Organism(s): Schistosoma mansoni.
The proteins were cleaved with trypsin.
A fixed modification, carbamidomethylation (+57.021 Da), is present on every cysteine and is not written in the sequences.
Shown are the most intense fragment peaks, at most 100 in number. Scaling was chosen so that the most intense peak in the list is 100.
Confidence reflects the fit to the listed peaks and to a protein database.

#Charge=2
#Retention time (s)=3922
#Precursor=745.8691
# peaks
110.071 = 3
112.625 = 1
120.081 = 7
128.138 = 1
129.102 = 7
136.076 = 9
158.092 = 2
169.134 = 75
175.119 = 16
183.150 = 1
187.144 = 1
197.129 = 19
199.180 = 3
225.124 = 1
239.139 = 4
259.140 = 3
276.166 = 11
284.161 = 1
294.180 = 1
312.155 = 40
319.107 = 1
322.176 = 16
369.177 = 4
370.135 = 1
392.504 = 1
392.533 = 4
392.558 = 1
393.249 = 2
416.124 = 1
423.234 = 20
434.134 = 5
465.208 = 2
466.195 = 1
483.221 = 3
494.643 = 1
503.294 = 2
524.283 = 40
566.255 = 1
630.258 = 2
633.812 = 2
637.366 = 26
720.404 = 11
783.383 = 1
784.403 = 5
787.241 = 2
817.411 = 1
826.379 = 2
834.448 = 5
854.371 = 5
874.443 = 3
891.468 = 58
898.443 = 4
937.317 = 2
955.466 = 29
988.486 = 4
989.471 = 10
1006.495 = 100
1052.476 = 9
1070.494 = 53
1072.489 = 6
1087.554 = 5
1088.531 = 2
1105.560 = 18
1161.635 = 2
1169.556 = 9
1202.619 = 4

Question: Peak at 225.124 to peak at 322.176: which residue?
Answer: The gap equals 97.052 and corresponds to proline (P), which has a residue mass of 97.053.

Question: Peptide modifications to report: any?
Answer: Yes. Present: cyclisation to pyroglutamate on the N-terminus and oxidation on M8.

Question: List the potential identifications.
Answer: (-17.03)-QLPVDGNM(+15.99)ITFTR, 0.99

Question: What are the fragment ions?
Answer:
- y9-CH4SO, 1006.495
- y8-CH4SO, 891.468
- y9, 1070.494
- y4, 524.283
- int PVD, 312.155
- y8, 955.466
- y5, 637.366
- y3, 423.234
- a2, 197.129
- y10-CH4SO, 1105.560
- y1, 175.119
- b3, 322.176
- y2, 276.166
- y6-CH4SO, 720.404
- y9-H2O, 1052.476
- y10, 1169.556
- Imm-F, 120.081
- b8, 854.371
- int DGNM(+15.99), 434.134
- y6, 784.403
- y7-CH4SO, 834.448
- y7, 898.443
- y11-CH4SO, 1202.619
- int PVDG, 369.177
- int PVDGN, 483.221
- y2-NH3, 259.140
- a8, 826.379
- int PVDGNM(+15.99), 630.258
- y1-NH3, 158.092
- y11++, 633.812
- int GNM(+15.99), 319.107
- a3, 294.180
- b2, 225.124